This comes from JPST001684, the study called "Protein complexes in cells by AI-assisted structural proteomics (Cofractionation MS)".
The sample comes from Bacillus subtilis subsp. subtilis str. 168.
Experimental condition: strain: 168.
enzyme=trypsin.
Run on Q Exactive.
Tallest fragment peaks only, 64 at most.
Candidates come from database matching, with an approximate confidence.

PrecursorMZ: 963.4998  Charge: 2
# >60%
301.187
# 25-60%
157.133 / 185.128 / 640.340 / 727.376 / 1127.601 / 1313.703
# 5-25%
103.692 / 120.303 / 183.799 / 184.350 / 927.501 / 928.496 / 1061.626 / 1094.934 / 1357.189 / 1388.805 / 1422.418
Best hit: AIENGQSVSLSISPNQPGK 90%
Mods: none; Calculated mass: 1924.9854 Da; Mass error: -0.2 ppm; Bonds covered: 6 of 18; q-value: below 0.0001; Protein: Copper transport protein CutJ (cutJ, C0SP95); Residues: 439-457; Protein's organism: Bacillus subtilis; Stretches of unproven order: A1-I2, E3-Q6, S7-V8, S9-I12, P14-Q16, P17-K19
Fragment assignments: 301.19 (y3); 640.34 (y6); 727.38 (y7); 1127.60 (y11); 1313.70 (y13); 185.13 (b2); 157.13 (a2)